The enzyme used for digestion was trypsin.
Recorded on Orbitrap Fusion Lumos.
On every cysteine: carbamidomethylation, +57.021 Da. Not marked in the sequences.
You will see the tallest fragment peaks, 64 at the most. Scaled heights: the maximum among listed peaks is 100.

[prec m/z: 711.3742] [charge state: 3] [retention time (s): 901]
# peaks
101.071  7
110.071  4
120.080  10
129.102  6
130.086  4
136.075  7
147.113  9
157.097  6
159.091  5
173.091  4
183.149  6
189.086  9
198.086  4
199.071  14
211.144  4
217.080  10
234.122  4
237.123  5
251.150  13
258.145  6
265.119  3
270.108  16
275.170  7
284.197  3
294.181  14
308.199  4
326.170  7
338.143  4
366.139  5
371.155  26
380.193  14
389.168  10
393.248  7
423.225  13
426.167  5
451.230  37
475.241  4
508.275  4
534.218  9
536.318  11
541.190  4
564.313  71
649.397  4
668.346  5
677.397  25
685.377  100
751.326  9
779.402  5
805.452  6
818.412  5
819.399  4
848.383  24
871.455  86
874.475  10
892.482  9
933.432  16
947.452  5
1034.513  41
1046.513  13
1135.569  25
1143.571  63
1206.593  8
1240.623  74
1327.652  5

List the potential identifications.
IHEAIIQSPPIDYFDVFK
Confidence in the match: 99%

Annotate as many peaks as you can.
y10 = 1240.62, b5 = 564.31, y9 = 1143.57, b4 = 451.23, b6 = 677.40, y7 = 933.43, y2 = 294.18, b3 = 380.19, b2 = 251.15, y8 = 1046.51, internal-PPID = 423.23, a5 = 536.32, b8-18 = 874.48, Imm-F = 120.08, b8 = 892.48, internal-PIDYFD = 751.33, y1 = 147.11, y3 = 393.25, Imm-Y = 136.08, Imm-Q = 101.07, internal-PID = 326.17, y1-18 = 129.10, internal-PI-28 = 183.15, b7 = 805.45, y6 = 818.41, y11 = 1327.65, internal-DYF = 426.17, y1-17 = 130.09, internal-DYFD = 541.19, internal-PI = 211.14, y4 = 508.28, Imm-H = 110.07, internal-HEA = 338.14, internal-PPI = 308.20

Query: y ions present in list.
y1, y2, y3, y4, y6, y7, y8, y9, y10 and y11.

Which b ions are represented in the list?
b2, b3, b4, b5, b6, b7 and b8.

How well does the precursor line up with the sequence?
The calculated m/z comes out at 711.3736, for an error of +0.8 ppm.